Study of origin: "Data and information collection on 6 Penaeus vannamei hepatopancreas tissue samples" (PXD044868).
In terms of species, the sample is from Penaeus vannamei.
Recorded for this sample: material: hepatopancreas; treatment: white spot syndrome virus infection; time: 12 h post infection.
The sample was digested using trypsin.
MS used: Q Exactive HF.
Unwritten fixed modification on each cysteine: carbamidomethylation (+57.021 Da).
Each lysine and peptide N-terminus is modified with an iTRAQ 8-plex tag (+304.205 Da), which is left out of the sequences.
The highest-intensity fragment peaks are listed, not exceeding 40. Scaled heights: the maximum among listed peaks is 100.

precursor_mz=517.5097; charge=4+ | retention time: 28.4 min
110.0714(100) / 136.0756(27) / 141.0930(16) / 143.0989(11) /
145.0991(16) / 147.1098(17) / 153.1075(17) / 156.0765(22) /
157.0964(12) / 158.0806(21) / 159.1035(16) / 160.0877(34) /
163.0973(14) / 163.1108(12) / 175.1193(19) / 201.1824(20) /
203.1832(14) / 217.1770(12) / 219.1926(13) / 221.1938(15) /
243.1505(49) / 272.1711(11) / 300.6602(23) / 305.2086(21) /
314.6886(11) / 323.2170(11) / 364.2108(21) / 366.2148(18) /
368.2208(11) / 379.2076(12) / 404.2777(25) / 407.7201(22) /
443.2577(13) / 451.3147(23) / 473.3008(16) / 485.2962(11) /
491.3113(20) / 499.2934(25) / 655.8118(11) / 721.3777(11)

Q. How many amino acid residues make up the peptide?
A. Length: 15 residues.

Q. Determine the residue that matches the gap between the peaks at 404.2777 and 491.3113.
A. The gap amounts to 87.0336; the matching residue is serine (S) at residue mass 87.0320.

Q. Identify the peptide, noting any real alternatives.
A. {"VSHEGVYEFDN[+0.9840]GRPR": "almost certain, 99%"}

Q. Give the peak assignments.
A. 110.0714 [imm(H)], 136.0756 [imm(Y)], 157.0964 [int(GV)], 175.1193 [y1], 243.1505 [y4++], 272.1711 [y2], 300.6602 [y5++], 314.6886 [b3++], 379.2076 [b4++], 404.2777 [b1], 407.7201 [b5++], 473.3008 [b2-H2O], 485.2962 [y4], 491.3113 [b2], 655.8118 [y11++]